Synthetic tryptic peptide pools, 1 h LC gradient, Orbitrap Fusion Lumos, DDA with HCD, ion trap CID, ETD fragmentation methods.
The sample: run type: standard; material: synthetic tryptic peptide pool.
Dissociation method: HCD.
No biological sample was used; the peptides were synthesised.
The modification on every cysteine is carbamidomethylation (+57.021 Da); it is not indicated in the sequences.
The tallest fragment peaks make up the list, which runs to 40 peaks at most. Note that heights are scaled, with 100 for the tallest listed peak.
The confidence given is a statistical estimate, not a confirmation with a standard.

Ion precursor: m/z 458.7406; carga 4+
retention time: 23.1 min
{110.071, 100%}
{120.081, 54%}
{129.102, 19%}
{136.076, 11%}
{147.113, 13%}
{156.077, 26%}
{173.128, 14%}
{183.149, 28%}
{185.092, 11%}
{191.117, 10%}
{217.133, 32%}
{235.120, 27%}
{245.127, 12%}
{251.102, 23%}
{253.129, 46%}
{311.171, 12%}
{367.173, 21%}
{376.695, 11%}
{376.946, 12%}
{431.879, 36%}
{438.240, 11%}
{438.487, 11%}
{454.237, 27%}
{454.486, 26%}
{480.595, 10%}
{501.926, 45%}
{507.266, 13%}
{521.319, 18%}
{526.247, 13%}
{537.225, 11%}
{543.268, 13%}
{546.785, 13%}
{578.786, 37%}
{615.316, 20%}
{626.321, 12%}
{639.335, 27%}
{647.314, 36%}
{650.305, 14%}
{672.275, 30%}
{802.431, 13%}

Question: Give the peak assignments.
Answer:
y1 +H 156.077
y2 +P 253.129
y4 +M(+15.99)H 537.225
y5 +I 650.305
y9²⁺ 543.268
y10²⁺ +A 578.786
y11²⁺ +H 647.314
y11³⁺ 431.879
y13³⁺ +PI 501.926
y13⁴⁺ 376.695
y2-H2O 235.120
y10-CH4SO²⁺ 546.785
y11-CH4SO²⁺ 615.316
b3-H2O 311.171
prec-H2O⁴⁺ 454.237
prec-NH3⁴⁺ 454.486
imm(H) 110.071
y13⁴⁺+i 376.946

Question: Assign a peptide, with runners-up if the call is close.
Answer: QTVPIHAANLHIM(+15.99)HPH
Reliability: 99%